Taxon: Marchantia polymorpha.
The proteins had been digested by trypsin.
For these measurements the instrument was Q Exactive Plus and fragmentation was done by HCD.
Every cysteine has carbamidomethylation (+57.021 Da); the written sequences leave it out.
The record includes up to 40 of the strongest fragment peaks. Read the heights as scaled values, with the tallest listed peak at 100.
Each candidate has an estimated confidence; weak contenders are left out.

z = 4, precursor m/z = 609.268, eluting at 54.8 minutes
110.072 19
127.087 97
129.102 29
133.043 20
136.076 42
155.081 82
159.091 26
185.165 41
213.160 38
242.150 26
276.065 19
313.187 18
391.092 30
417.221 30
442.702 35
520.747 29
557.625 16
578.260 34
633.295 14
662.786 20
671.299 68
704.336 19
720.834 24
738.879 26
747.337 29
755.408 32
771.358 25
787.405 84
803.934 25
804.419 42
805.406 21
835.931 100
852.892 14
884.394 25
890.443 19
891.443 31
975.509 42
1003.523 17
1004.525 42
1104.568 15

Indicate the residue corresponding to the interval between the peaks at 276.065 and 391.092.
For a gap of 115.027, the match is aspartate (D), with residue mass 115.027.

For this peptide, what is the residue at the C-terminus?
R = arginine.

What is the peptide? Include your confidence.
  CDDPNKYTVWDGVHNTDAGNR	99%

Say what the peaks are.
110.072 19 imm. H
127.087 97 unassigned
129.102 29 unassigned
133.043 20 a1
136.076 42 imm. Y
155.081 82 unassigned
159.091 26 imm. W
185.165 41 unassigned
213.160 38 unassigned
242.150 26 unassigned
276.065 19 b2
313.187 18 unassigned
391.092 30 b3
417.221 30 y4
442.702 35 y8^2+
520.747 29 y10^2+
557.625 16 unassigned
578.260 34 y11^2+
633.295 14 y6
662.786 20 y12-NH3^2+
671.299 68 y12^2+
704.336 19 unassigned
720.834 24 y13^2+
738.879 26 unassigned
747.337 29 y7
755.408 32 unassigned
771.358 25 y14^2+
787.405 84 unassigned
803.934 25 unassigned
804.419 42 unassigned
805.406 21 unassigned
835.931 100 unassigned
852.892 14 y15^2+
884.394 25 y8
890.443 19 unassigned
891.443 31 unassigned
975.509 42 unassigned
1003.523 17 unassigned
1004.525 42 unassigned
1104.568 15 unassigned